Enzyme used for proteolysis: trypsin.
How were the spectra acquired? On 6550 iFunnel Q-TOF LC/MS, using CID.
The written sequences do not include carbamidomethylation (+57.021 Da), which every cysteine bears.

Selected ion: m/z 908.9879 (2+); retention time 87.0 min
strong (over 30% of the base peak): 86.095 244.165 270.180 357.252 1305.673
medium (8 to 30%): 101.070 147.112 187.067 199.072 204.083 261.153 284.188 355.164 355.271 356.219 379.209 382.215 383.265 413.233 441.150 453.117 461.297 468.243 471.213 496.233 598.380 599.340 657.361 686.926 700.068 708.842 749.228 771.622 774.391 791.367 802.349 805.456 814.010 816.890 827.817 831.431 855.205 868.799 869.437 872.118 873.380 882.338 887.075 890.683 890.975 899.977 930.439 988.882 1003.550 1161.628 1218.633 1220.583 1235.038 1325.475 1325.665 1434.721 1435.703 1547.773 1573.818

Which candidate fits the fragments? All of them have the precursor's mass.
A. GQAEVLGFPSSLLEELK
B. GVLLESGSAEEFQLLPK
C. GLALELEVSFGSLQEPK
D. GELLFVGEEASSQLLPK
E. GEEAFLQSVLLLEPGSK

It's B: GVLLESGSAEEFQLLPK. Matched b and y fragment ions: 1 for A, 15 for B, 3 for C, 6 for D and 1 for E.

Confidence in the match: high, 99%
Peaks accounted for: 86.095 is imm(L/I), 101.070 is imm(Q), 147.112 is y1, 244.165 is y2, 270.180 is b3, 355.271 is a4, 356.219 is internal LLE, 357.252 is y3, 383.265 is b4, 598.380 is y5, 599.340 is b6, 708.842 is y13-H2O++, 774.391 is y14++, 899.977 is p-H2O++, 1003.550 is y8, 1161.628 is y10, 1218.633 is y11, 1305.673 is y12, 1434.721 is y13, 1547.773 is y14, 1573.818 is b15